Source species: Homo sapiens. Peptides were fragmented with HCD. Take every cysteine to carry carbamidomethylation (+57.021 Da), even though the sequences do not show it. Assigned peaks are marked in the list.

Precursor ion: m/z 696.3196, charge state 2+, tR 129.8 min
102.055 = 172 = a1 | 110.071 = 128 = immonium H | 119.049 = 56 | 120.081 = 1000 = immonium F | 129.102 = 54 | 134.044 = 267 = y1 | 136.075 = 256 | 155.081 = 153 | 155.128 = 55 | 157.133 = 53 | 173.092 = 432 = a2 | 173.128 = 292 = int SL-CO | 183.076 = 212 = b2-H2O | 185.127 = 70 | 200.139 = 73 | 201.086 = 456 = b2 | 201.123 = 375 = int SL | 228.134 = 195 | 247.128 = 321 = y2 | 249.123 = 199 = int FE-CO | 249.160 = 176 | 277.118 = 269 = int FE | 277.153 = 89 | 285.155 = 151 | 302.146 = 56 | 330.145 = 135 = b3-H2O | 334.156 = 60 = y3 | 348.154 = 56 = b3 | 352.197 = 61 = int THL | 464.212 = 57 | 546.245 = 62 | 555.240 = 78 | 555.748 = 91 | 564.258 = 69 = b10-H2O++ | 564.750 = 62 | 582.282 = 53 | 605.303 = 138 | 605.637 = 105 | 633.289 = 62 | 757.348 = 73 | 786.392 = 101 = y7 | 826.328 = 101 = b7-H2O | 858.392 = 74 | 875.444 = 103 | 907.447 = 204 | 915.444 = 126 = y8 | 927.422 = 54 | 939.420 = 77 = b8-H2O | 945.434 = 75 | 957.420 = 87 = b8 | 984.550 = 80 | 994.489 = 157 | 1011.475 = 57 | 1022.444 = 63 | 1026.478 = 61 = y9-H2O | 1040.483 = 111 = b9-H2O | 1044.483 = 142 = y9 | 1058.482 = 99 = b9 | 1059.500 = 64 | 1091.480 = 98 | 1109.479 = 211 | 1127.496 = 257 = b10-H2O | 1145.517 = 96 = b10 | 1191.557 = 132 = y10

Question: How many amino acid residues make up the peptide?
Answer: Number of residues: 12.

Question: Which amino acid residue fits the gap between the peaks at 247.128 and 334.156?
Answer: The step is 87.028; serine (S) has residue mass 87.032 and matches it.

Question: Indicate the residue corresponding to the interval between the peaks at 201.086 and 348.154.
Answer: The residue mass of phenylalanine (F) is 147.068, which matches the gap of 147.068.

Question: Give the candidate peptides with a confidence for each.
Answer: EAFEETHLTSLD
Probability: 0.99

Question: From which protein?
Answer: Pyridoxine-5'-phosphate oxidase (PNPO, Q9NVS9), residues 46 to 57.